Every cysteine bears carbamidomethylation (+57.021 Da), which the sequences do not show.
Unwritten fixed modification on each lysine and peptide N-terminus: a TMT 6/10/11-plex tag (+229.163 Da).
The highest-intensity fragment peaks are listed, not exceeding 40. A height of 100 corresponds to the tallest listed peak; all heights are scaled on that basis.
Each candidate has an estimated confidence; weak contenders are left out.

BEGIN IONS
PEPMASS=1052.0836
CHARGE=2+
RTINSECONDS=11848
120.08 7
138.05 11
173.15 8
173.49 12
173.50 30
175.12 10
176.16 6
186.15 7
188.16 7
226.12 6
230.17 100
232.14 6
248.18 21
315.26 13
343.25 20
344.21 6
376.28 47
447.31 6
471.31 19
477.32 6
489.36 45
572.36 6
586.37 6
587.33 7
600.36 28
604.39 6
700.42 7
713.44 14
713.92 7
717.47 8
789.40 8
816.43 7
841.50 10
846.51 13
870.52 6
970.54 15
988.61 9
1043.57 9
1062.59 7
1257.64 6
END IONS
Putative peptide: LQELQEATDELDLK
Assignment confidence: 99%
Could also be: none
Formula: C86[13C]8H157N19[15N]2O32
Bond coverage: 12 of 13
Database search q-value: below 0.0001
Neutral mass: 2102.153 Da
Order taken from the database: T8-D9
Peak labels:
376.28,y1
489.36,y2
604.39,y3
717.47,y4
846.51,y5
1062.59,y7
343.25,b1
471.31,b2
600.36,b3
713.44,b4
841.50,b5
970.54,b6
586.37,y3-H2O
315.26,a1
572.36,a3
1043.57,precursor-NH3++
230.17,whole tag

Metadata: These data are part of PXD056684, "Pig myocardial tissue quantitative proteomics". The sample analysed here came from Sus scrofa domesticus. Peptides were produced with trypsin as the protease. Acquired on Orbitrap Fusion with HCD.